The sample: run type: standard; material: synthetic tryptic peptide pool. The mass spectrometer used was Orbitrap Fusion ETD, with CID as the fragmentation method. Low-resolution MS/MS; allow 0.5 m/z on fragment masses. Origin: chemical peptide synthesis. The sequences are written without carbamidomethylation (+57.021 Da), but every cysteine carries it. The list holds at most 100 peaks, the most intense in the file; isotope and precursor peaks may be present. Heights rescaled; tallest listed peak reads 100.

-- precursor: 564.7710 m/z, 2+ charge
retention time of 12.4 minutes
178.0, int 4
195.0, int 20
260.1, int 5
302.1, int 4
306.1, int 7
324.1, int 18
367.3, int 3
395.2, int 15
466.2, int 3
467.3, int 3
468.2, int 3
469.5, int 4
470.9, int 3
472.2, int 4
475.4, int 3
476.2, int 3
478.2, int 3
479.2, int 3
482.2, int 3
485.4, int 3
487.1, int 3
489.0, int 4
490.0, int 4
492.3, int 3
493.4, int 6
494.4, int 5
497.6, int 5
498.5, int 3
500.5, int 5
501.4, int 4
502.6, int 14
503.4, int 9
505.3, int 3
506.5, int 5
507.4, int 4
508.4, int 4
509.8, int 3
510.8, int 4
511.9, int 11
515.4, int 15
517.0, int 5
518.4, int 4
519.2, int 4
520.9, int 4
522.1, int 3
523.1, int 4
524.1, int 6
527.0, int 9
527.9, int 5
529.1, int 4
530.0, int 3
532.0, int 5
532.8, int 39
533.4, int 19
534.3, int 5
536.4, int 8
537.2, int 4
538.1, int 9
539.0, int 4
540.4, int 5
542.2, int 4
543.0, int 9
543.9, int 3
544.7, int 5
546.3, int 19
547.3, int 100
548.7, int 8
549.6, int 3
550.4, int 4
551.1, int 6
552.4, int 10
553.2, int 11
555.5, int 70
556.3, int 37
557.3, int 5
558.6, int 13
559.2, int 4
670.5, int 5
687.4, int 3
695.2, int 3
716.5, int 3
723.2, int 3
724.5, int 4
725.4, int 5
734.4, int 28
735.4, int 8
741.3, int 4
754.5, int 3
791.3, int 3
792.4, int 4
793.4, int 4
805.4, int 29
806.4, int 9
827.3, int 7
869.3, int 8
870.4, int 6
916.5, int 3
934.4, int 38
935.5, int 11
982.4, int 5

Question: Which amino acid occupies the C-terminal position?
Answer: It is lysine (K).

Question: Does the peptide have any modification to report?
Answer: Yes, it has oxidation on M6.

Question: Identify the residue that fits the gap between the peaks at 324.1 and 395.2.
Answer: Observed difference: 71.1. Matching residue: alanine (A). Residue mass: 71.0.

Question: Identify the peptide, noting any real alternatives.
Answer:
#1 GHEAPM[Oxidation]TEIK, almost certain

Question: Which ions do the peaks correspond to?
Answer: 195.0 b2, 260.1 y2, 306.1 b3-H2O, 324.1 b3, 395.2 b4, 555.5 precursor-H2O(2+), 734.4 y6, 735.4 y6 iso1, 805.4 y7, 806.4 y7 iso1, 869.3 b8, 916.5 y8-H2O, 934.4 y8, 935.5 y8 iso1, 982.4 b9

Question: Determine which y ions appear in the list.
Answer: y2, y6, y7 and y8.

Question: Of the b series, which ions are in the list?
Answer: b2, b3, b4, b8 and b9.